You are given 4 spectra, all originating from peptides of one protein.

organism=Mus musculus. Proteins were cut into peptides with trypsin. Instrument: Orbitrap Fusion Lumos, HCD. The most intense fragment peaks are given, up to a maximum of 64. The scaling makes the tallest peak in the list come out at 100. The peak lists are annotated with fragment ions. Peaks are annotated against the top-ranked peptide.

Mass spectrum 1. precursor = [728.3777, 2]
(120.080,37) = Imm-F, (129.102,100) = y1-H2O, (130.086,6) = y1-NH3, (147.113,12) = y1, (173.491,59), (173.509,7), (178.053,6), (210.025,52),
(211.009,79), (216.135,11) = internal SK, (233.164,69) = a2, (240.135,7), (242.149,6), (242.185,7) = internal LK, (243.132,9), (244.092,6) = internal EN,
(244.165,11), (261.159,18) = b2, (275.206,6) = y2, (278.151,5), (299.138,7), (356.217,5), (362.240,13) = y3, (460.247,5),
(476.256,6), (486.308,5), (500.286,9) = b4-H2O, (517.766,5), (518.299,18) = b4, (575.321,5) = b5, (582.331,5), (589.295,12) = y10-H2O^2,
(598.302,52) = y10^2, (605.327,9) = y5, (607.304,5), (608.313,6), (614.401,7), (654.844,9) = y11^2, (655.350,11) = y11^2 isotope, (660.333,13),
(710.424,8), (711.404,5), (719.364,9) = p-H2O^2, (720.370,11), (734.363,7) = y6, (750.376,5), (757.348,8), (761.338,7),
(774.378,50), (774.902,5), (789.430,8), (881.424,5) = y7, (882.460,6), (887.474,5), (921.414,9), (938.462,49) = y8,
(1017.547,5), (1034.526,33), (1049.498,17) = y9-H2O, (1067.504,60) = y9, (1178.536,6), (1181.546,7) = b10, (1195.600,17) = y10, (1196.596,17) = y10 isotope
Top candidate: FLKEGFENESKK
Estimated probability: 99%

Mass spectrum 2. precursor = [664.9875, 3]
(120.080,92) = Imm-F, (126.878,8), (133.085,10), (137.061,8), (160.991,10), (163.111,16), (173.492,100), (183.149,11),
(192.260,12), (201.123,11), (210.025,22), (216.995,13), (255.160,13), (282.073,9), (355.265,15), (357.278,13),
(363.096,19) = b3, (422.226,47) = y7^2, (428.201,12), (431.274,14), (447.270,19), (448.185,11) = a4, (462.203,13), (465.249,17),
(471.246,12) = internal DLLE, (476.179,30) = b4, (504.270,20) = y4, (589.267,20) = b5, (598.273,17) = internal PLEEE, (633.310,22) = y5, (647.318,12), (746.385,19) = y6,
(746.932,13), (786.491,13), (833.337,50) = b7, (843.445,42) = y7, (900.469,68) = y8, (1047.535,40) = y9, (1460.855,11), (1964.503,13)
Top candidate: C(+57.02)SDLLEDIFGPLEEEVK
Estimated probability: 99%

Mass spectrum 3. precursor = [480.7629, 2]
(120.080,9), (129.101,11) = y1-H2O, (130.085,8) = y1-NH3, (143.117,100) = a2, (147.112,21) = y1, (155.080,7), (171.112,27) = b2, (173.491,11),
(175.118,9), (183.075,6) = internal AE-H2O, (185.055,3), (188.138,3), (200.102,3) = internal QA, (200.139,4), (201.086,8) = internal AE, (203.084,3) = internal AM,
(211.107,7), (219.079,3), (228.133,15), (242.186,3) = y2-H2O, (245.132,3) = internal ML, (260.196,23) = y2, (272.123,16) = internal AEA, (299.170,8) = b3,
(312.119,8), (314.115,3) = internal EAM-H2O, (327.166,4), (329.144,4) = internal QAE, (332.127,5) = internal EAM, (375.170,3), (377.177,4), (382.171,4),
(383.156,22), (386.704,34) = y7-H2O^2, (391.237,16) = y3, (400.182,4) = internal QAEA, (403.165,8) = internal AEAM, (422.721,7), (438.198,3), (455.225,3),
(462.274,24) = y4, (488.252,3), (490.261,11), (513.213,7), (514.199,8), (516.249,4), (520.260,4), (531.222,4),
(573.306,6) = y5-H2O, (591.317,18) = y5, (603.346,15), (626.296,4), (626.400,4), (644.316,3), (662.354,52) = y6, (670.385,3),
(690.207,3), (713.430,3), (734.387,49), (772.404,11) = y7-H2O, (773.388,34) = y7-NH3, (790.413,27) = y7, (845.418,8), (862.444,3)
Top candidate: GLQAEAMLK
Estimated probability: 99%

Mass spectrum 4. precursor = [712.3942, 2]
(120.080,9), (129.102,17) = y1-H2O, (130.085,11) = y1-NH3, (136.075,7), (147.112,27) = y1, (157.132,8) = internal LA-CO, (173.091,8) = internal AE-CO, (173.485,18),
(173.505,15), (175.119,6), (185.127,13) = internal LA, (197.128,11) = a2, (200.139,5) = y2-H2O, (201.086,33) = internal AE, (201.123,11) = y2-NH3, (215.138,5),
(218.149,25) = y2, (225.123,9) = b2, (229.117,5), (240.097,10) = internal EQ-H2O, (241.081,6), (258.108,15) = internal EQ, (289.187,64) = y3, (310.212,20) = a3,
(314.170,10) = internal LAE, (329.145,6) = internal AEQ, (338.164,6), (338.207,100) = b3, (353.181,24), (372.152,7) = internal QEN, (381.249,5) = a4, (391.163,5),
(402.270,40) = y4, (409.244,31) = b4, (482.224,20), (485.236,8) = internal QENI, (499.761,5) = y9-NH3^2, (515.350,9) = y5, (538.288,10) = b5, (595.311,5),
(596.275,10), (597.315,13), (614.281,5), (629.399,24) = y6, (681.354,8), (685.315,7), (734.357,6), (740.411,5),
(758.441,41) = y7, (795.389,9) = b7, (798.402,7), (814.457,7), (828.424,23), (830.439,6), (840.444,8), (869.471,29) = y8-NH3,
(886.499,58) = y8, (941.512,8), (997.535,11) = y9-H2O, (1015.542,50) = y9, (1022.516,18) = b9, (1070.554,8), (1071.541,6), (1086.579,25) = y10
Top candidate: (-17.03)-QLLAEQENIIAAK
Estimated probability: 99%

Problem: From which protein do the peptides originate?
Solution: Guanylate-binding protein 2 (Gbp2, Q9Z0E6).

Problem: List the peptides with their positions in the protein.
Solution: CSDLLEDIFGPLEEEVK (405-421), GLQAEAMLK (452-460), QLLAEQENIIAAK (539-551), FLKEGFENESKK (558-569).

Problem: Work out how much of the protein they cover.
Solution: A total of 51 of 589 residues (9%).